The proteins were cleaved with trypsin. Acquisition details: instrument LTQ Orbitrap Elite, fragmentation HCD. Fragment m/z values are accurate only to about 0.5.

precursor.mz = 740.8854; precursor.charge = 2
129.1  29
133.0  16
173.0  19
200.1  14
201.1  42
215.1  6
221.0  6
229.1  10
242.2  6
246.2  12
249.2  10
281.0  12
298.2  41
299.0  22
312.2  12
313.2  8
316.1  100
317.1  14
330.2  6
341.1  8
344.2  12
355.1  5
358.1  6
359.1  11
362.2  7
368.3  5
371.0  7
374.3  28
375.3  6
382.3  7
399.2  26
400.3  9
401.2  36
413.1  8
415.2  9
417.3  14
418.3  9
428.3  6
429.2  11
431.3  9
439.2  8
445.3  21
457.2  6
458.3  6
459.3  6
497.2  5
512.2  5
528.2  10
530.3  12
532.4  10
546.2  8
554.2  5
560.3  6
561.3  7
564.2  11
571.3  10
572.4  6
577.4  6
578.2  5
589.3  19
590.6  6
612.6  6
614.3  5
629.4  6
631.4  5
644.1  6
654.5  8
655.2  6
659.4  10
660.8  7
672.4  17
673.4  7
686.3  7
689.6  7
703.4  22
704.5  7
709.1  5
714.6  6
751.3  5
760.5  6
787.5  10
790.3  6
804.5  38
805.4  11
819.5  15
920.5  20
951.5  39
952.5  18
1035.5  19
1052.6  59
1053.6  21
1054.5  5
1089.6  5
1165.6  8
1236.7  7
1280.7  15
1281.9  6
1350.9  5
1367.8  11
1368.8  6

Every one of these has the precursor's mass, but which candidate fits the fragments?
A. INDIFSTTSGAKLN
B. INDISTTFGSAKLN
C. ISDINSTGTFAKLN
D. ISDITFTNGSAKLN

D, sequence ISDITFTNGSAKLN. Matched b and y ions per candidate: 6 for A, 9 for B, 12 for C and 17 for D.

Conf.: 0.99
Ions assigned: 133.0 -> y1 | 246.2 -> y2 | 374.3 -> y3 | 445.3 -> y4 | 532.4 -> y5 | 589.3 -> y6 | 703.4 -> y7 | 804.5 -> y8 | 951.5 -> y9 | 1052.6 -> y10 | 1165.6 -> y11 | 1280.7 -> y12 | 1367.8 -> y13 | 201.1 -> b2 | 316.1 -> b3 | 429.2 -> b4 | 530.3 -> b5 | 229.1 -> y2-NH3 | 428.3 -> y4-NH3 | 571.3 -> y6-H2O | 787.5 -> y8-NH3 | 1035.5 -> y10-NH3 | 298.2 -> b3-H2O | 512.2 -> b5-H2O | 659.4 -> b6-H2O | 760.5 -> b7-H2O | 1089.6 -> b11-H2O | 173.0 -> a2 | 401.2 -> a4 | 375.3 -> y3 M+1 | 704.5 -> y7 M+1 | 805.4 -> y8 M+1 | 952.5 -> y9 M+1 | 1053.6 -> y10 M+1 | 1368.8 -> y13 M+1